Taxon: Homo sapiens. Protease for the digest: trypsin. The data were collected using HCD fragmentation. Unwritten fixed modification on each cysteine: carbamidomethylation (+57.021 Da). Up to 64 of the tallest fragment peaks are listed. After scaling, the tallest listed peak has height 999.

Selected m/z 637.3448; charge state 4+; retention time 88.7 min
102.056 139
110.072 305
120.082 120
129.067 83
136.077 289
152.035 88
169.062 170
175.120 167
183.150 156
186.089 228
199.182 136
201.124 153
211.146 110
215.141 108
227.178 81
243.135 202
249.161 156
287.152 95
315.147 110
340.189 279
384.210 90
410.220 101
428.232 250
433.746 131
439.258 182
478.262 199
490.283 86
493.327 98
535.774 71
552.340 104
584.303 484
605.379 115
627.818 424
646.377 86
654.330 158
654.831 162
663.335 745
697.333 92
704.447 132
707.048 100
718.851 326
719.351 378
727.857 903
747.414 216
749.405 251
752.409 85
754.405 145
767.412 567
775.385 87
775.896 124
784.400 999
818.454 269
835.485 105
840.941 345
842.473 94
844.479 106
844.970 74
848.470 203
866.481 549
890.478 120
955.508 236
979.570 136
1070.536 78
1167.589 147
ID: QWLPLEVLLEASPDHATSQQKR - 0.99
Elemental formula: C113H180N32O35
Bond coverage: 14 of 21
Source protein: WD repeat- and FYVE domain-containing protein 4 (WDFY4, Q6ZS81)
Location: 1894-1915
Organism: Homo sapiens
Observed mass: 2545.350 Da
Residues the ladder does not order: Q1-W2, P4-E6, T17-K21
Matched peaks:
784.400	y(14)^2
727.857	y(13)^2
663.335	y(12)^2
767.412	b(6)
866.481	b(7)
584.303	y(10)^2
627.818	y(11)^2
719.351	y(13)-NH3^2
840.941	y(15)^2
718.851	y(13)-H2O^2
110.072	Imm-H
340.189	internal PLE
818.454	y(7)
749.405	b(6)-H2O
428.232	b(3)
955.508	y(8)
747.414	y(6)
848.470	b(7)-H2O
243.135	internal LE
478.262	y(8)^2
439.258	internal PLEV
175.120	y(1)
654.831	y(12)-H2O^2 13C
654.330	y(12)-H2O^2
183.150	internal LP-CO
1167.589	y(10)
102.056	Imm-E
979.570	b(8)
199.182	internal LL-CO
890.478	y(16)^2
315.147	b(2)
211.146	internal LP
215.141	internal LE-CO
552.340	internal PLEVL
410.220	b(3)-H2O
707.048	y(19)^3
287.152	a(2)
227.178	internal LL
1070.536	y(9)
535.774	y(9)^2